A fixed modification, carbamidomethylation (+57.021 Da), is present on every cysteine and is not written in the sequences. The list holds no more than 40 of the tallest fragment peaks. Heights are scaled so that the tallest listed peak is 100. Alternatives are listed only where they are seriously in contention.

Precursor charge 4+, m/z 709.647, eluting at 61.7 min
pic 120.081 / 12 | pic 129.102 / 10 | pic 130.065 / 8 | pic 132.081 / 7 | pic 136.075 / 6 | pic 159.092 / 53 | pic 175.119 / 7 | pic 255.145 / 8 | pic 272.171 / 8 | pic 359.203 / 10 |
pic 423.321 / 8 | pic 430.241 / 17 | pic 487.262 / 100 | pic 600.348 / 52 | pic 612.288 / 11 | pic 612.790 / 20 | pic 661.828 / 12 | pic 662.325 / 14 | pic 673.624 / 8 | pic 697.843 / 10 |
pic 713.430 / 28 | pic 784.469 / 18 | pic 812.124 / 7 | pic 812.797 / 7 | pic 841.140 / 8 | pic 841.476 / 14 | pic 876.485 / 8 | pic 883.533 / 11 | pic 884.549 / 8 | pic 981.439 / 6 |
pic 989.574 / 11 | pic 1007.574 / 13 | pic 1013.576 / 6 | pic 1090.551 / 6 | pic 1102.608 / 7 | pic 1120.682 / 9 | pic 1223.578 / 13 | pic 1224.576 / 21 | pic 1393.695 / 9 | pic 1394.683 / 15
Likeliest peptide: GAWSNVLRGMGGAFVLVLYDELKKVI, 60%
Fragment annotation: Imm-F (120.081), Imm-Y (136.075), Imm-W (159.092), y22+++ (812.124), y23+++ (841.140), y23+++ M+1 (841.476), y8-H2O (989.574), y8 (1007.574), y20-NH3++ (1102.608), y9 (1120.682)

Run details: The analysed material came from Homo sapiens. The spectra were recorded with HCD fragmentation.